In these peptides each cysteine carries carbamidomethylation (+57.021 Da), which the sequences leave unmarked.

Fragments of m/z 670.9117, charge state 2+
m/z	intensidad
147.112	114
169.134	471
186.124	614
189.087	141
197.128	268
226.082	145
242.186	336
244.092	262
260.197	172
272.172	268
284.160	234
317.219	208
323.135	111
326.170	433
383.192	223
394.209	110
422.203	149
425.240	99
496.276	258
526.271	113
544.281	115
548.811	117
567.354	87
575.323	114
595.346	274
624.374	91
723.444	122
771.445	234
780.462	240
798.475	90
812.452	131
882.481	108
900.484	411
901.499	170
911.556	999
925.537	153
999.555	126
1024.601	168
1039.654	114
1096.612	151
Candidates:
1. STLKPGLDLVGKI, probability 0.99
Calculated monoisotopic mass: 1339.8075 Da
Precursor error: +1.0 ppm
Explained intensity: 39%
Backbone bonds with an ion: 7 of 12
Neutral mass: 1339.809 Da
Identified fragments: 260.197 is y2 +KI | 317.219 is y3 +G | 911.556 is y9 | 1039.654 is y10 +K | 189.087 is b2 +ST | 812.452 is b8 | 925.537 is b9 +L | 1024.601 is b10 +V | 242.186 is y2-H2O | 284.160 is b3-H2O | 383.192 is internal-PGLD | 496.276 is internal-PGLDL | 595.346 is internal-PGLDLV
Apparently also in the isolation window: ENPVEVPPSLMK [z=2] - 147.112 is y1 | 244.092 is b2 | 575.323 is y5 | 771.445 is y7 | 900.484 is y8 | 999.555 is y9 | 1096.612 is y10

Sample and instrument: Whole cell extracts or sucrose-gradient fractions digested with LysC/trypsin (iST PreOmics kit); nano-LC C18 with DMSO/formic acid gradients; data-dependent positive mode on Q Exactive (HCD) or LTQ Orbitrap Velos (CID); MaxQuant label-free quantification. Proteins were cut into peptides with trypsin. The fragmentation method was HCD.